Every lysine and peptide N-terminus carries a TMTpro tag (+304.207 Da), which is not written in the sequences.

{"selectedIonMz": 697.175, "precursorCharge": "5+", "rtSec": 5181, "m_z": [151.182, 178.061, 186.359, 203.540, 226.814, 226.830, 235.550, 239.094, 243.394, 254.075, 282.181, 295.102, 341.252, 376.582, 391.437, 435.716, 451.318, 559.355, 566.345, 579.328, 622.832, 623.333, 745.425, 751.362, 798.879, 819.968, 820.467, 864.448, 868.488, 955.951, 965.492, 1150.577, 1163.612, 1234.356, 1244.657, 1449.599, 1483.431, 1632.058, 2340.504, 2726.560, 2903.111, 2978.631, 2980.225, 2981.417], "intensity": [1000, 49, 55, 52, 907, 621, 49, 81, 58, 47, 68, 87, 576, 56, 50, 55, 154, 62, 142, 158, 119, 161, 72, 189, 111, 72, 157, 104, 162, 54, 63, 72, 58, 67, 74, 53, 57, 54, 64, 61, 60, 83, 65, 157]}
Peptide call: EGMELTQGPVTGELPPALLPIEEHGMK
Confidence in the match: 90%
Mods: only the fixed ones | Bonds covered: 8 of 26 | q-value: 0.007 | Neutral mass: 3480.839 Da
Fragment annotation:
451.32 → y1
1244.66 → y8
622.83 → y8 2+
819.97 → y12 2+
868.49 → y13 2+
579.33 → y13 3+
751.36 → b4
864.45 → b5
965.49 → b6
1150.58 → b8
623.33 → y8 2+ 13C

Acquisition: The enzyme used for digestion was trypsin. The instrument was Orbitrap Fusion Lumos.